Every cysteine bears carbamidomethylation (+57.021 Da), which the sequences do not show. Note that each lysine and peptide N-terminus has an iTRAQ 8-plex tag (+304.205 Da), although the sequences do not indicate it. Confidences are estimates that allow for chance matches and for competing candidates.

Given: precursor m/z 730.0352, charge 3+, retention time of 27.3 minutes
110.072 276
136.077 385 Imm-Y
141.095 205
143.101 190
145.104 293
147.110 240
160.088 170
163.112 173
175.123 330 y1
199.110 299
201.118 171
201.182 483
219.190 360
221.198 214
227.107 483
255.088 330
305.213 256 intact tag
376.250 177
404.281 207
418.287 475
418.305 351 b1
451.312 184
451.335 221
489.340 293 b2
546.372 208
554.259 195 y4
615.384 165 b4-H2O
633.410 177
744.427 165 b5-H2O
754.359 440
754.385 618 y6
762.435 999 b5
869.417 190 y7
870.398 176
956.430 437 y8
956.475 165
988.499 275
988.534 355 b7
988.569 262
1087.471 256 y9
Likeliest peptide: LAGSEPELMSN[+0.9840]SLSYER (confidence 0.99)
Mods: deamidation on N11; Precursor error: +7.6 ppm; Share of listed intensity explained: 42%; Bonds covered: 10 of 16; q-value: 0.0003; Protein's organism: Arachis hypogaea

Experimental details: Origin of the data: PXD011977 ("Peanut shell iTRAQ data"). Sample from Arachis hypogaea. enzyme=trypsin. The mass spectrometer was TripleTOF 5600.